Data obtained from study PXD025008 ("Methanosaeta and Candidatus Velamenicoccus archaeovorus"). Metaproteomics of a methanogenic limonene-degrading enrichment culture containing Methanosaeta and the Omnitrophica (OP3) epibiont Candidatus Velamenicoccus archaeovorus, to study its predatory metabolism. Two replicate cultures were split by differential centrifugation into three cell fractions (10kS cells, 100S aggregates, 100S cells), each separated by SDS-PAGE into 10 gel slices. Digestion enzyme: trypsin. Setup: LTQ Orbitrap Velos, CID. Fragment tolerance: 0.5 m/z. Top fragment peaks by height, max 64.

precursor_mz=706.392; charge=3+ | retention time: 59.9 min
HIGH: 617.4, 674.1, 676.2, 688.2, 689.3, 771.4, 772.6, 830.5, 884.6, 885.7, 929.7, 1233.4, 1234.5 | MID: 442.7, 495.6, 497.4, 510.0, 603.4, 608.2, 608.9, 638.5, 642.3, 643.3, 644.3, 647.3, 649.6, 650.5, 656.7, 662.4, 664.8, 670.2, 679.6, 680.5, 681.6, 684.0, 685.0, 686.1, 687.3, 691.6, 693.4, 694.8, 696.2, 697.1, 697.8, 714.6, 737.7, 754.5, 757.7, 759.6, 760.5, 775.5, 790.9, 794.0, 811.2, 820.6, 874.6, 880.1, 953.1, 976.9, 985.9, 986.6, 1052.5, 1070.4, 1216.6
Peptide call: VLGNITVGDNSYIGANAVVLK, probability 0.99
Modified residues: none
Theoretical neutral mass: 2116.1528 Da
Share of listed intensity explained: 43%
Cleavages seen: 10 of 20
Order taken from the database: V1-L2, G3-I5, T6-S11, G14-A15, N16-A17
Fragment matches: 497.4 is b5, 617.4 is b12(2+), 643.3 is y6, 644.3 is y6 M+1, 674.1 is b13(2+), 737.7 is b15(2+), 771.4 is y8, 772.6 is y8 M+1, 811.2 is y16(2+), 830.5 is b17(2+), 880.1 is b18(2+), 884.6 is y9, 929.7 is b19(2+), 953.1 is y19(2+), 985.9 is b20(2+), 1070.4 is b11, 1233.4 is b12, 1234.5 is b12 M+1